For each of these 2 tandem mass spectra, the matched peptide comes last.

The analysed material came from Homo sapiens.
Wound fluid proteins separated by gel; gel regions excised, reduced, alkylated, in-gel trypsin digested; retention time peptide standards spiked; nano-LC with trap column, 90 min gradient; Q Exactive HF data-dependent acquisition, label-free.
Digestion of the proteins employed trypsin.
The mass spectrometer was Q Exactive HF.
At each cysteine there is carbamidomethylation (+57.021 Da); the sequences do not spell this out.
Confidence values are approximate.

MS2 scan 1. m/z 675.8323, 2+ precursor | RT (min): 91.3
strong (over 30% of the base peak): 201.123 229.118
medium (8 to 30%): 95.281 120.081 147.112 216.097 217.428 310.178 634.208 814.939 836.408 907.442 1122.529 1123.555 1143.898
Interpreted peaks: 147.112: y1 +K | 310.178: y2 +Y | 836.408: y6 | 907.442: y7 +A | 1122.529: y9 +SQ | 229.118: b2 +DI | 201.123: a2 | 216.097: internal-SQ
Candidate: DISQAYYTVYK (99%)
Precursor error: -0.2 ppm
Organism: Homo sapiens
Stretches of unproven order: D1-I2, S3-Q4, Y6-V9

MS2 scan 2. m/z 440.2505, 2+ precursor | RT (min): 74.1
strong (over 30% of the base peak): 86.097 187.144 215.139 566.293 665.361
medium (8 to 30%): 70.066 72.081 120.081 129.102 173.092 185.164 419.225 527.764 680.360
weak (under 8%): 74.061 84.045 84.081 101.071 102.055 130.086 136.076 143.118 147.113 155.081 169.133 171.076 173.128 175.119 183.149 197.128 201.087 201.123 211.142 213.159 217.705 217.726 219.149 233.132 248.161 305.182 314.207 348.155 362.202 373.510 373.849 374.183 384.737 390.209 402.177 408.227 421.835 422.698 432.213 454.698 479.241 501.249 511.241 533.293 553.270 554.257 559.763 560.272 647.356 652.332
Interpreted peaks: 147.113: y1 +K | 419.225: y4 +ASN | 566.293: y5 +F | 665.361: y6 +V | 215.139: b2 +TL | 314.207: b3 +V | 129.102: y1-H2O | 130.086: y1-NH3 | 647.356: y6-H2O | 197.128: b2-H2O | 74.061: a1 | 187.144: a2 | 185.164: internal-LV-CO | 213.159: internal-LV | 72.081: immonium V | 84.081: immonium K-NH3 | 86.097: immonium L/I | 120.081: immonium F
Candidate: TLVFASNK (90%)
Precursor error: +0.3 ppm
Organism: Homo sapiens
Stretches of unproven order: T1-L2, A5-N7